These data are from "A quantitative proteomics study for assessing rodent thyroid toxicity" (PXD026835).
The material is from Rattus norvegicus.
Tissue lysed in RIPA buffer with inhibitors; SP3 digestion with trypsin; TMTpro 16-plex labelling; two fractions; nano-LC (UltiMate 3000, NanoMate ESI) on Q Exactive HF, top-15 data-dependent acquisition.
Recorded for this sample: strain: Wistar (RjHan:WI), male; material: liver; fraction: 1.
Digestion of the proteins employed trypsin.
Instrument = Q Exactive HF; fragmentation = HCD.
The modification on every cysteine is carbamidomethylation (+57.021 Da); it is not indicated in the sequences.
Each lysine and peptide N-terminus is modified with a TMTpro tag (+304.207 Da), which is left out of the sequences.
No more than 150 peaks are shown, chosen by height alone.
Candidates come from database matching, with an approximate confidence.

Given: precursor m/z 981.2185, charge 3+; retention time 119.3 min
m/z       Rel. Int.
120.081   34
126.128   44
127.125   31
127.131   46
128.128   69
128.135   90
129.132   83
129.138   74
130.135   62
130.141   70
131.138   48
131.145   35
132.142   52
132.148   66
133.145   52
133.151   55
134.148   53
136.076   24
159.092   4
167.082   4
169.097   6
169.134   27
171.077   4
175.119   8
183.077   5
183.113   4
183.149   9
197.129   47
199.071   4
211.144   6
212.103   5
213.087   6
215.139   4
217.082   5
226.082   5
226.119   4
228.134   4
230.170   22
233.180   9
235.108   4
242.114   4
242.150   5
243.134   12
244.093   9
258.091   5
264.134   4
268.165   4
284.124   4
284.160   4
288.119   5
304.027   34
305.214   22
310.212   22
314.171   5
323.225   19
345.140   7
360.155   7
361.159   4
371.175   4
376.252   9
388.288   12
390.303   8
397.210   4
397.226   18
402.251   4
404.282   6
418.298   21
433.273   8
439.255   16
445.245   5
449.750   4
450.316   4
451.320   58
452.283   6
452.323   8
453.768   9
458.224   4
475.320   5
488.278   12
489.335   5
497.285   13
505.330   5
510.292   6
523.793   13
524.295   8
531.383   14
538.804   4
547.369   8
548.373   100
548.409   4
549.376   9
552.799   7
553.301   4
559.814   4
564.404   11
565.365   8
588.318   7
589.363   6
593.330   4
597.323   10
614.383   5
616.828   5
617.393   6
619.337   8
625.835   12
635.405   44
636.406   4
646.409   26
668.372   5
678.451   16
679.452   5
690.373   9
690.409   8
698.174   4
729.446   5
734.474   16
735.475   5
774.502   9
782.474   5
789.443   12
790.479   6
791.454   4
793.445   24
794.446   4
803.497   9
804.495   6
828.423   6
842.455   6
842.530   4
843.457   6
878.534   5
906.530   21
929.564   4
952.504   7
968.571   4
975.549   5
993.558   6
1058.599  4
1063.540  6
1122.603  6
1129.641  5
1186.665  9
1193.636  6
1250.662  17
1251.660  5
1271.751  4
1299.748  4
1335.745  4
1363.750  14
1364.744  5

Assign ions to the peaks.
451.320  y1
548.373  y2
635.405  y3
734.474  y4
968.571  y6
418.298  b1
531.383  b2
646.409  b3
793.445  b4
906.530  b5
993.558  b6
1122.603  b7
1193.636  b8
1250.662  b9
1363.750  b10
617.393  y3-18
729.446  b4-64
842.530  b5-64
929.564  b6-64
1058.599  b7-64
1129.641  b8-64
1186.665  b9-64
1299.748  b10-64
390.303  a1
878.534  a5
1335.745  a10
975.549  p-17^3+
242.150  int(AGL)
268.165  int(GLP)
284.160  int(VSP)
288.119  int(SEA)
310.212  int(LPV)
314.171  int(IEA)
345.140  int(SEAG)
439.255  int(PVIE)
510.292  int(PVIEA)
120.081  Imm-F
305.214  whole tag
126.128  tag reporter
127.125  tag reporter
127.131  tag reporter
128.128  tag reporter
128.135  tag reporter
129.132  tag reporter
129.138  tag reporter
130.135  tag reporter
130.141  tag reporter
131.138  tag reporter
131.145  tag reporter
132.142  tag reporter
132.148  tag reporter
133.145  tag reporter
133.151  tag reporter
134.148  tag reporter
452.323  y1 isotope
549.376  y2 isotope
636.406  y3 isotope
735.475  y4 isotope
794.446  b4 isotope
1251.660  b9 isotope
1364.744  b10 isotope

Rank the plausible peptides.
LIDM(+15.99)LSEAGLPVIEATSFVSPK, probability 99%

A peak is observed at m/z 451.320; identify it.
The m/z 451.320 peak is y1, meaning the last residue (K), charge 1+.